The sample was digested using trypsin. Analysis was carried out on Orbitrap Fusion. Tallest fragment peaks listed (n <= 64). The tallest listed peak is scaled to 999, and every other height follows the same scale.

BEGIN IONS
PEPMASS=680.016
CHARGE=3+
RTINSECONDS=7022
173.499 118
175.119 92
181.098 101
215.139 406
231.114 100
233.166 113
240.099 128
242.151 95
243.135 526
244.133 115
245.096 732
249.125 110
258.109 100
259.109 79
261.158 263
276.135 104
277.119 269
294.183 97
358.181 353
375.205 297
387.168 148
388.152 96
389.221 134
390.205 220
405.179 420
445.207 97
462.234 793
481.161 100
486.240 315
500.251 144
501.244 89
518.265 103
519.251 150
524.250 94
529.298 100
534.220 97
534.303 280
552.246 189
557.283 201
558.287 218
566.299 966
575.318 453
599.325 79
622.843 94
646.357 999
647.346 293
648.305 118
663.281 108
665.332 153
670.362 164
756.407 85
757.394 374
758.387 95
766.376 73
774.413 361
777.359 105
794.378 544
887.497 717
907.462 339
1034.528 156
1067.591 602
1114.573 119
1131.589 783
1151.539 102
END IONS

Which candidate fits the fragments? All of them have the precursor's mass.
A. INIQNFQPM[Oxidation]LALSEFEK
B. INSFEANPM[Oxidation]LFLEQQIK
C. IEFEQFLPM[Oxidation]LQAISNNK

C, sequence IEFEQFLPM[Oxidation]LQAISNNK. b and y ions that find a matching peak: 0 for A, 1 for B and 17 for C.

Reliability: 99%
Peak annotations: 215.139 [a2]; 240.099 [int. EQ-H2O]; 242.151 [int. LQ]; 243.135 [b2]; 244.133 [y2-NH3]; 245.096 [int. PM[Oxidation]]; 249.125 [int. EF-CO]; 258.109 [int. EQ]; 259.109 [int. EF-H2O]; 261.158 [y2]; 276.135 [int. QF]; 277.119 [int. EF]; 358.181 [y3-NH3]; 375.205 [y3]; 387.168 [int. FEQ-H2O]; 389.221 [int. QFL]; 390.205 [b3]; 405.179 [int. FEQ]; 445.207 [y4-NH3]; 462.234 [y4]; 486.240 [int. PM[Oxidation]LQ]; 501.244 [b4-H2O]; 518.265 [int. EQFL]; 519.251 [b4]; 534.220 [int. EFEQ]; 534.303 [y10-CH4SO^2]; 552.246 [int. FEQF]; 557.283 [y10-H2O^2]; 558.287 [y5-NH3]; 566.299 [y10^2]; 575.318 [y5]; 622.843 [y11^2]; 646.357 [y6]; 670.362 [int. PM[Oxidation]LQAI]; 756.407 [y7-H2O]; 757.394 [y7-NH3]; 774.413 [y7]; 777.359 [b6-NH3]; 794.378 [b6]; 887.497 [y8]; 907.462 [b7]; 1034.528 [y9]; 1067.591 [y10-CH4SO]; 1114.573 [y10-NH3]; 1131.589 [y10]; 1151.539 [b9]